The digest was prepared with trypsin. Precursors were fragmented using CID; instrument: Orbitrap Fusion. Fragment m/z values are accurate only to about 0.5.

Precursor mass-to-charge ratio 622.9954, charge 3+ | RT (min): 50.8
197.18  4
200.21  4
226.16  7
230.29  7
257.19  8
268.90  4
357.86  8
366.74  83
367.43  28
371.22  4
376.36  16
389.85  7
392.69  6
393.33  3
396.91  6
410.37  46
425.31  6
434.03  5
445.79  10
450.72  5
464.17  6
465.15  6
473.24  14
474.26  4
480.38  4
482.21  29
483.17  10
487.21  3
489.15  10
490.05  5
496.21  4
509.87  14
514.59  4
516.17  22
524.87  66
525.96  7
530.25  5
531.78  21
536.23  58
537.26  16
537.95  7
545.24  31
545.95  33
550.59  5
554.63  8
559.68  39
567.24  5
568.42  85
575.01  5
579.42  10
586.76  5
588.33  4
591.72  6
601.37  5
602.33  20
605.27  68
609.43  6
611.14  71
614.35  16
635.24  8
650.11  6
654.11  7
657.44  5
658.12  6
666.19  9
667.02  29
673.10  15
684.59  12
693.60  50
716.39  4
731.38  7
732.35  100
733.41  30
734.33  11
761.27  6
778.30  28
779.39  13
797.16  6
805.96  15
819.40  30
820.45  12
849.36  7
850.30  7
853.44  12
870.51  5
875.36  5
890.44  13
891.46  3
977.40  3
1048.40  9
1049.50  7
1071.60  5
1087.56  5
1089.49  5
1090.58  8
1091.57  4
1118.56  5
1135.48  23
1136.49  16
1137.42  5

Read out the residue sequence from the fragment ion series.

The precursor m/z of 622.9954 at charge 3+ translates to a neutral mass of 1865.964 Da.

y series, read from the C-terminus, starting from water plus a proton (19.018):
y1 376.36: +357.34 = K(+229.16)
y2 536.23: +159.87 = C(+57.02)
y3 635.24: +99.01 = V
y4 732.35: +97.11 = P
y5 819.40: +87.05 = S
y6 890.44: +71.04 = A
y8 1089.49: +199.05 = possibly A + Q (order not shown)
Interval from the last y ion to the full peptide (MH+): 777.48 = a gap of unknown composition

b series, N-terminal residue first, counted from a proton (1.007):
b2 257.19: +256.18 = possibly Q + Q
b4 482.21: +225.02 = possibly P + Q (order not shown)
b 778.30: +296.09 = a gap of unknown composition
b 849.36: +71.06 = A
b 977.40: +128.04 = Q
b 1048.40: +71.00 = A
b 1135.48: +87.08 = S

Sequence with mass gaps: (256.18 Da)(225.02 Da)(296.09 Da)AQASPVC[Carbamidomethyl]K[TMT6plex].

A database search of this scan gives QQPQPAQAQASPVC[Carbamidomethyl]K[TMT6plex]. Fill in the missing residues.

The gap of 256.18 is QQ, calculated 256.117.
The gap of 225.02 is PQ, calculated 225.111.
The gap of 296.09 is PAQ, calculated 296.148.
Total: 1865.962 Da calculated, 1865.964 Da from the precursor.

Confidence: firm, 99%
Interpreted peaks:
- b2, 257.19
- y4 2+, 366.74
- y1, 376.36
- y5 2+, 410.37
- y6 2+, 445.79
- b4-H2O, 464.17
- b4, 482.21
- b4 isotope, 483.17
- b9 2+, 489.15
- y7 2+, 509.87
- b10 2+, 524.87
- y2, 536.23
- y2 isotope, 537.26
- y8 2+, 545.24
- b11 2+, 568.42
- y9 2+, 609.43
- y3, 635.24
- b13 2+, 666.19
- y11 2+, 693.60
- y4, 732.35
- y4 isotope, 733.41
- b7, 778.30
- b7 isotope, 779.39
- y13 2+, 805.96
- y5, 819.40
- y5 isotope, 820.45
- b8, 849.36
- y6, 890.44
- y6 isotope, 891.46
- b9, 977.40
- b10, 1048.40
- y8, 1089.49
- b11, 1135.48
- b11 isotope, 1136.49